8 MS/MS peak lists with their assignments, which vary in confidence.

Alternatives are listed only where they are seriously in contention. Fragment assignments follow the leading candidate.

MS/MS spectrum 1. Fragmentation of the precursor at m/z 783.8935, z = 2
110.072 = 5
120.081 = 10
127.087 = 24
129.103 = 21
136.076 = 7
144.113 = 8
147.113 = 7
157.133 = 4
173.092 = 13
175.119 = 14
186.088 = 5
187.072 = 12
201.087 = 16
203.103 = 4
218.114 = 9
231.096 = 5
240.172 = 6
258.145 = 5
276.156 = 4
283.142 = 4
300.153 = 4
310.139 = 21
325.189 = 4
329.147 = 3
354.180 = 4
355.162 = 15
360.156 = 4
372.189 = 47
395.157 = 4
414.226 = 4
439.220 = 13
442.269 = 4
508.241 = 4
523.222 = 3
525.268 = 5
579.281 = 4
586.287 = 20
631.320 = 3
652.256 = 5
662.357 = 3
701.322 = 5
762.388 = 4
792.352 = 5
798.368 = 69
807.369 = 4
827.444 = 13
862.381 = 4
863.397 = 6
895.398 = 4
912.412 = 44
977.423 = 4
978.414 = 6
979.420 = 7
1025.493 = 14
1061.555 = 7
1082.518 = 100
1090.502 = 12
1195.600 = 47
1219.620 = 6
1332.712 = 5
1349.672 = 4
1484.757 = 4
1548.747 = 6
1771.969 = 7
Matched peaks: 147.113 [y1]; 276.156 [y2]; 439.220 [y3]; 586.287 [y4]; 701.322 [y5]; 798.368 [y6]; 912.412 [y7]; 1025.493 [y8]; 1082.518 [y9]; 1195.600 [y10]; 201.087 [b2]; 372.189 [b3]; 129.103 [y1-H2O]; 258.145 [y2-H2O]; 1349.672 [y11-NH3]; 354.180 [b3-H2O]; 355.162 [b3-NH3]; 525.268 [b5-NH3]; 173.092 [a2]; 325.189 [internal INP]; 360.156 [internal PDF]; 523.222 [internal PDFY]; 120.081 [F immonium]; 136.076 [Y immonium]
First choice: AEK[+43.0058]LGINPDFYEK (good, 90%)

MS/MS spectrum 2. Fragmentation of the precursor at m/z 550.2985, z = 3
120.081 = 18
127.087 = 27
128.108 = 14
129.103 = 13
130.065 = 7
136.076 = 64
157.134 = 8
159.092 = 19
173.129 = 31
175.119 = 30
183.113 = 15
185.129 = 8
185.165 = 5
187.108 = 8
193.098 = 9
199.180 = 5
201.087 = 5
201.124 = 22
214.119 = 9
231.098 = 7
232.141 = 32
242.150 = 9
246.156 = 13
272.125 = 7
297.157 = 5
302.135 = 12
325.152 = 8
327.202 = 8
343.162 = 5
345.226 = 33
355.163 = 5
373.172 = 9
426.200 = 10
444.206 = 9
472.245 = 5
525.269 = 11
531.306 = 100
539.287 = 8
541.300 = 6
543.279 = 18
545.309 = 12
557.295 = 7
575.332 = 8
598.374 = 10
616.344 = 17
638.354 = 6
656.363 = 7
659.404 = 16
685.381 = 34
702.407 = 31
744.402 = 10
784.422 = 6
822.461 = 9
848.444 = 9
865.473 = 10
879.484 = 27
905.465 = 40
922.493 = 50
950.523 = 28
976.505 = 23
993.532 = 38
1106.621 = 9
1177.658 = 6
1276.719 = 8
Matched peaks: 175.119 [y1]; 232.141 [y2]; 345.226 [y3]; 531.306 [y4]; 702.407 [y5]; 865.473 [y6]; 922.493 [y7]; 993.532 [y8]; 1106.621 [y9]; 1177.658 [y10]; 201.124 [b2]; 472.245 [b5]; 543.279 [b6]; 656.363 [b7]; 784.422 [b9]; 685.381 [y5-NH3]; 848.444 [y6-NH3]; 905.465 [y7-NH3]; 976.505 [y8-NH3]; 183.113 [b2-H2O]; 525.269 [b6-H2O]; 638.354 [b7-H2O]; 173.129 [a2]; 157.134 [internal AL-CO]; 185.129 [internal AL]; 201.087 [internal EA]; 214.119 [internal AAA]; 231.098 [internal TE]; 242.150 [internal LAG]; 272.125 [internal EAA]; 302.135 [internal TEA]; 327.202 [internal AAAL]; 343.162 [internal EAAA]; 373.172 [internal TEAA]; 136.076 [Y immonium]; 159.092 [W immonium]
First choice: VTEAAALAGYK[+43.0058]WLGR (good, 90%)

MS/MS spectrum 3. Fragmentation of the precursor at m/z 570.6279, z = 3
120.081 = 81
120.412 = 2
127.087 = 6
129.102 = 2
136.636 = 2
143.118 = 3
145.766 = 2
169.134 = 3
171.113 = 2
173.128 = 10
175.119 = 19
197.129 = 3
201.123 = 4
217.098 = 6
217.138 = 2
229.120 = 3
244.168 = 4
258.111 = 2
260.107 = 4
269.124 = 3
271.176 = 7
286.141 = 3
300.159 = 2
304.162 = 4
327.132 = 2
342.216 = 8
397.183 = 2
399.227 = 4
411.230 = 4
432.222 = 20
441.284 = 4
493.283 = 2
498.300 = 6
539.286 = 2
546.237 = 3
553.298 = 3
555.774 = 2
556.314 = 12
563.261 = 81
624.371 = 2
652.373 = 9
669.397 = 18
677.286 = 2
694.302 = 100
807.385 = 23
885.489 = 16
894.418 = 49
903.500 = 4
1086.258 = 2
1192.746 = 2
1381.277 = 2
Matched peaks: 175.119 [y1]; 304.162 [y2]; 432.222 [y3]; 563.261 [y4]; 694.302 [y5]; 807.385 [y6]; 894.418 [y7]; 271.176 [b2]; 342.216 [b3]; 441.284 [b4]; 556.314 [b5]; 669.397 [b6]; 903.500 [b8]; 546.237 [y4-NH3]; 677.286 [y5-NH3]; 127.087 [b2-H2O^2]; 539.286 [b5-NH3]; 652.373 [b6-NH3]; 885.489 [b8-H2O]; 143.118 [internal AV-CO]; 171.113 [internal AV]; 173.128 [internal SL-CO]; 201.123 [internal SL]; 229.120 [internal DL]; 258.111 [internal QE]; 260.107 [internal MQ]; 286.141 [internal AVD]; 399.227 [internal AVDL]; 120.081 [F immonium]
First choice: [+43.0058]-VKAVDLFSLMMQER (tentative, 45%); VK[+43.0058]AVDLFSLMMQER (tentative, 45%)

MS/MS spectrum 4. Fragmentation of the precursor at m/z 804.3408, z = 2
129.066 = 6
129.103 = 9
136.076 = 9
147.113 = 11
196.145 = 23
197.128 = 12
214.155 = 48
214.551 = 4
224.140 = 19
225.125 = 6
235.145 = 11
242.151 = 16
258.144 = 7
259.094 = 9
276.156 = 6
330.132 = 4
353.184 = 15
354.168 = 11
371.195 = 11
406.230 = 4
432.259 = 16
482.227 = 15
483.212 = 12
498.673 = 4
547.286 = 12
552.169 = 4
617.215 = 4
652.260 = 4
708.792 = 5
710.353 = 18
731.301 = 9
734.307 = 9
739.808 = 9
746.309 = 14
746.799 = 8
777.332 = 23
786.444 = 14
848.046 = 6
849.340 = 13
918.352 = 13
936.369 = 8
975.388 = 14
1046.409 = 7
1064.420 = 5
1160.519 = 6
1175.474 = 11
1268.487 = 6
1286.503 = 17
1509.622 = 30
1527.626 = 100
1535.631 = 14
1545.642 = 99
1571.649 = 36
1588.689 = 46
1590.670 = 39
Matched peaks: 147.113 [y1]; 276.156 [y2]; 432.259 [y3]; 547.286 [y4]; 710.353 [y5]; 849.340 [y6]; 936.369 [y7]; 242.151 [b2]; 371.195 [b3]; 731.301 [b12^2]; 129.103 [y1-H2O]; 258.144 [y2-H2O]; 918.352 [y7-H2O]; 224.140 [b2-H2O]; 225.125 [b2-NH3]; 353.184 [b3-H2O]; 354.168 [b3-NH3]; 482.227 [b4-H2O]; 483.212 [b4-NH3]; 214.155 [a2]; 330.132 [internal EEA]; 136.076 [Y immonium]
First choice: QIEEATSDYDREK, carrying an aluminium ion in place of three protons (+23.958 Da) at an undetermined site (good, 90%)

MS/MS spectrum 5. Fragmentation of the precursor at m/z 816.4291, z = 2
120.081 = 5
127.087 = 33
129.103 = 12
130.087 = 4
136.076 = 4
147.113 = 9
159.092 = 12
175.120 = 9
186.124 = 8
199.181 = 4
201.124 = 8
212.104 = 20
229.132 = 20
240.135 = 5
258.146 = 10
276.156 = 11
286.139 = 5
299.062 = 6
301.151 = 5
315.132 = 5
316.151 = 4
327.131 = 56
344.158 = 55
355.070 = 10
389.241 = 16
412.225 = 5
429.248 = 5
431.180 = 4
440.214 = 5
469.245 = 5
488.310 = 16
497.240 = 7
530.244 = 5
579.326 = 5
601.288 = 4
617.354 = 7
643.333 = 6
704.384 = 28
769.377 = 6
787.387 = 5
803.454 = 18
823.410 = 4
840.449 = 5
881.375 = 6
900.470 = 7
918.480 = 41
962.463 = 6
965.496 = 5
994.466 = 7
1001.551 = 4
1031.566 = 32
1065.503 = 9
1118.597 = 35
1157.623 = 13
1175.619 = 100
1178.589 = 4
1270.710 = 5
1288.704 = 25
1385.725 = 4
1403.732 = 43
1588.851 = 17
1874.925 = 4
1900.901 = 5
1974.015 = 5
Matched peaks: 147.113 [y1]; 276.156 [y2]; 389.241 [y3]; 488.310 [y4]; 617.354 [y5]; 704.384 [y6]; 803.454 [y7]; 918.480 [y8]; 1031.566 [y9]; 1118.597 [y10]; 1175.619 [y11]; 1288.704 [y12]; 1403.732 [y13]; 229.132 [b2]; 344.158 [b3]; 129.103 [y1-H2O]; 130.087 [y1-NH3]; 258.146 [y2-H2O]; 900.470 [y8-H2O]; 1385.725 [y13-H2O]; 212.104 [b2-NH3]; 327.131 [b3-NH3]; 440.214 [b4-NH3]; 497.240 [b5-NH3]; 201.124 [internal SL]; 286.139 [internal DLG]; 316.151 [internal SLD]; 431.180 [internal DVSE]
First choice: GK[+43.0058]DLGSLDVSEVIEK (good, 90%)

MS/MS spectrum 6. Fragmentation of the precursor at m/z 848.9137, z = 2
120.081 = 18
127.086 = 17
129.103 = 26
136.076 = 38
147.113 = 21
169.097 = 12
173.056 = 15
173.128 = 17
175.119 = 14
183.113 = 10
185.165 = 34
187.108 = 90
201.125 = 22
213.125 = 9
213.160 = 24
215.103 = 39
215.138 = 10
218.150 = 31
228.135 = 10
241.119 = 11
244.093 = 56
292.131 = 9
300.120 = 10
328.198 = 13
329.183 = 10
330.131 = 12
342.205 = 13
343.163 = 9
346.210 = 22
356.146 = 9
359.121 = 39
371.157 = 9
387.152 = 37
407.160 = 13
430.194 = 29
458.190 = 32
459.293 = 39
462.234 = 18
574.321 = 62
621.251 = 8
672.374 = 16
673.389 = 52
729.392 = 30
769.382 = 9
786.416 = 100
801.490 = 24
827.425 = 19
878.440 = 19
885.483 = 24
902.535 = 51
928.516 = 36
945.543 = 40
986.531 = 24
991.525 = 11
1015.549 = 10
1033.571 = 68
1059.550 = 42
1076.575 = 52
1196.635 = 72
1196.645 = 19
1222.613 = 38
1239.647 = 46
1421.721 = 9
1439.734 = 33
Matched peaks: 147.113 [y1]; 218.150 [y2]; 346.210 [y3]; 459.293 [y4]; 574.321 [y5]; 673.389 [y6]; 945.543 [y8]; 1076.575 [y9]; 1239.647 [y10]; 215.103 [b2]; 330.131 [b3]; 387.152 [b4]; 458.190 [b5]; 621.251 [b6]; 129.103 [y1-H2O]; 201.125 [y2-NH3]; 328.198 [y3-H2O]; 329.183 [y3-NH3]; 928.516 [y8-NH3]; 1059.550 [y9-NH3]; 1222.613 [y10-NH3]; 187.108 [a2]; 430.194 [a5]; 173.056 [internal DG]; 244.093 [internal DGA]; 292.131 [internal GAY]; 343.163 [internal VDGA]; 407.160 [internal DGAY]; 136.076 [Y immonium]
First choice: DVDGAYMTK[+43.0058]VDLQAK (good, 90%)

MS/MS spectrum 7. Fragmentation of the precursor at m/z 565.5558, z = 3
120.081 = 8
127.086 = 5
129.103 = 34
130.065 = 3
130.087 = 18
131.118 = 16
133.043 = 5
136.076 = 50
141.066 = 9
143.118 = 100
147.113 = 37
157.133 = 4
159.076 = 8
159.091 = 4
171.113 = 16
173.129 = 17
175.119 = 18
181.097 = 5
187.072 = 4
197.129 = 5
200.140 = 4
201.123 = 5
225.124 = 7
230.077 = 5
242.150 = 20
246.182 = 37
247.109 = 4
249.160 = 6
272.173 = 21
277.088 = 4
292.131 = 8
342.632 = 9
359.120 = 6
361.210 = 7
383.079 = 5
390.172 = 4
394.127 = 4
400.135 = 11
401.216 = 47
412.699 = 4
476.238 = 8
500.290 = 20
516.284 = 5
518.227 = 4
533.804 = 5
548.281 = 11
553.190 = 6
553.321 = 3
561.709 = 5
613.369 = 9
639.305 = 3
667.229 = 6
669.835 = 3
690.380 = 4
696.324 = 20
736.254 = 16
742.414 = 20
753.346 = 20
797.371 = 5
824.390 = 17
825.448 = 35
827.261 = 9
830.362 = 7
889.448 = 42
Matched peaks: 147.113 [y1]; 246.182 [y2]; 361.210 [y3]; 476.238 [y4]; 639.305 [y5]; 696.324 [y6]; 797.371 [y7]; 171.113 [b2]; 553.190 [b5]; 667.229 [b6]; 827.261 [b7]; 129.103 [y1-H2O]; 130.087 [y1-NH3]; 143.118 [a2]; 383.079 [internal ND[+23.9581]E]; 394.127 [internal YDD]; 133.043 [C(cam) immonium]; 136.076 [Y immonium]
First choice: GLNDENC[+57.0215]ATGYDDVK with an aluminium ion in place of three protons (+23.958 Da); the site is not settled (good, 90%)

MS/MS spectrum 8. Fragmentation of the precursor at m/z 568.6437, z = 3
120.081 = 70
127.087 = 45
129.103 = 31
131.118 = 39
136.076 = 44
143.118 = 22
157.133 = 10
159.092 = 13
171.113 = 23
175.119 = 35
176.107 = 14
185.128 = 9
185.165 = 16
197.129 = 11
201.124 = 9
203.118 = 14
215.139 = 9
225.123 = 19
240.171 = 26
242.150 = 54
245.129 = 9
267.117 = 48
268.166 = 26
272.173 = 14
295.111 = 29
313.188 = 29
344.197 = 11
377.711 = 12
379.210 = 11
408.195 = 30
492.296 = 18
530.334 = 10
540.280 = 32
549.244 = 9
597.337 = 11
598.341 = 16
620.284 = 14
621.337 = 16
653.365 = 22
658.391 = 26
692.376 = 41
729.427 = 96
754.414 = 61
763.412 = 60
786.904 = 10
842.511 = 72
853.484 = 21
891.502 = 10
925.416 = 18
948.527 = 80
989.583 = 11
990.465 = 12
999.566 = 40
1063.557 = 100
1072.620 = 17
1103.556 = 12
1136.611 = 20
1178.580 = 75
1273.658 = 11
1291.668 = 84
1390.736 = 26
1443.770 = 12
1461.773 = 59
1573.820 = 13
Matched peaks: 175.119 [y1]; 379.210 [y3]; 492.296 [y4]; 621.337 [y5]; 692.376 [y6]; 763.412 [y7]; 891.502 [y8]; 948.527 [y9]; 1063.557 [y10]; 1178.580 [y11]; 1291.668 [y12]; 1390.736 [y13]; 1461.773 [y14]; 242.150 [b2]; 313.188 [b3]; 1273.658 [y12-H2O]; 1443.770 [y14-H2O]; 786.904 [y15-NH3^2]; 225.123 [b2-NH3]; 143.118 [internal AV-CO]; 171.113 [internal AV]; 120.081 [F immonium]
First choice: LQAVLDN[+0.9840]GKAAEIFGR with an M+1 precursor (good, 90%)

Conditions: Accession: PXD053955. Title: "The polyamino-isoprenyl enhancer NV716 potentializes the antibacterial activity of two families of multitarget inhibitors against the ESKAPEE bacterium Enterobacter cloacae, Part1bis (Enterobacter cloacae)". Source organism: Enterobacter cloacae. Enzyme used for proteolysis: trypsin. The experiment used Q Exactive Plus as its mass spectrometer. Fragment peaks have been charge-reduced to 1+ wherever their charge could be determined.